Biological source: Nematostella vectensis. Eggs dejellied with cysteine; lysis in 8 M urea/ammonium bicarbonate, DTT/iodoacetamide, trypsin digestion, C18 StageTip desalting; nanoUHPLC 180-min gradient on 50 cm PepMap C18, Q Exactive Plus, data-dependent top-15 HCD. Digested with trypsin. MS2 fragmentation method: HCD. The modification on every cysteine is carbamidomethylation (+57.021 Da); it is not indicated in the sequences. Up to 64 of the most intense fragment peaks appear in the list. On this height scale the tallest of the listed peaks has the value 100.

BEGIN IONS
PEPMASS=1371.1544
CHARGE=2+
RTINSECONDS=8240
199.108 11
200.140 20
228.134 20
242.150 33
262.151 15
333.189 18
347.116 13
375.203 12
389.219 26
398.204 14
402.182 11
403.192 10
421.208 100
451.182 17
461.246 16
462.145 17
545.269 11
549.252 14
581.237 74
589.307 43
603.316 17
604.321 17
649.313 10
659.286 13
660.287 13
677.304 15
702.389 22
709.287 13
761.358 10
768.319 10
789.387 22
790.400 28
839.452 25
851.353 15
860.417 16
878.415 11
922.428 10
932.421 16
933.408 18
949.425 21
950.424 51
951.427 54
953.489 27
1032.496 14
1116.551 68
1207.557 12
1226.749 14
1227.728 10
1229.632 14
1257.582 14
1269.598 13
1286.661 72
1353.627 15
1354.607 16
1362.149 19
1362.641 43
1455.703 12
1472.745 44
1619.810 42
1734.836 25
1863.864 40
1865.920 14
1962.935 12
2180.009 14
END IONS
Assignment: NITSFDTVEDFWGIYNHIQQASR
Confidence in the match: near certain
Modifications: none | Elemental formula: C123H177N33O39 | Calculated monoisotopic mass: 2740.2881 Da | Intensity explained: 51% | Bonds covered: 17 of 22 | Source protein: EIF-4F 25 kDa subunit (NEMVEDRAFT_v1g196099, A7REQ6) | Species: Nematostella vectensis | Measured neutral mass: 2740.294 Da | Residues the ladder does not order: N1-I2, T3-D6, S22-R23
Interpreted peaks:
m/z 200.140: a2
m/z 228.134: b2
m/z 242.150: int(IQ)
m/z 262.151: y2
m/z 333.189: y3
m/z 398.204: b4-H2O
m/z 451.182: int(TSFD)
m/z 461.246: y4
m/z 545.269: b5-H2O
m/z 589.307: y5
m/z 660.287: b6-H2O
m/z 702.389: y6
m/z 761.358: b7-H2O
m/z 839.452: y7
m/z 860.417: b8-H2O
m/z 878.415: b8
m/z 953.489: y8
m/z 1032.496: y17++
m/z 1116.551: y9
m/z 1229.632: y10
m/z 1257.582: y21++
m/z 1286.661: y11
m/z 1362.149: parent-H2O++
m/z 1362.641: parent-NH3++
m/z 1455.703: y12-NH3
m/z 1472.745: y12
m/z 1619.810: y13
m/z 1734.836: y14
m/z 1863.864: y15
m/z 1962.935: y16